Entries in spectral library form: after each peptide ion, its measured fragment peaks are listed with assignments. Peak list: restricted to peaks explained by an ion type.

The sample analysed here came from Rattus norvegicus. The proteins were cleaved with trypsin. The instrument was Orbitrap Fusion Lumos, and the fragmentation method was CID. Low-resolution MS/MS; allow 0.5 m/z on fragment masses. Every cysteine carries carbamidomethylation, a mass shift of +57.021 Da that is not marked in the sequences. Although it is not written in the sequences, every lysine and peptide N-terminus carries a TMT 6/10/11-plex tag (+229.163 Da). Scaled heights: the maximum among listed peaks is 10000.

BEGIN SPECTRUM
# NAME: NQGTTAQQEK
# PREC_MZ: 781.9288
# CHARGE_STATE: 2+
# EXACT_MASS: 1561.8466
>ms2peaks
316.30 ... 311 a1
344.19 ... 1141 b1
376.27 ... 2227 y1
444.22 ... 546 a2
472.24 ... 966 b2
505.34 ... 1140 y2
529.24 ... 619 b3
602.38 ... 324 a4
615.38 ... 259 y3-H2O
630.39 ... 1025 b4
631.30 ... 129 b4 iso1
633.38 ... 1597 y3
713.43 ... 268 b5-H2O
731.43 ... 1182 b5
744.48 ... 385 y4-NH3
761.38 ... 1550 y4
773.27 ... 10000 prec-H2O++
802.42 ... 1014 b6
832.51 ... 1736 y5
930.47 ... 1367 b7
933.51 ... 1968 y6
934.46 ... 240 y6 iso1
1034.57 ... 971 y7
1058.58 ... 1225 b8
1091.61 ... 2522 y8
1092.61 ... 192 y8 iso1
1159.60 ... 369 a9
1170.60 ... 264 b9-NH3
1187.63 ... 2157 b9
1188.62 ... 357 b9 iso1
1202.63 ... 931 y9-NH3
1219.72 ... 977 y9
END SPECTRUM
Probability: 0.99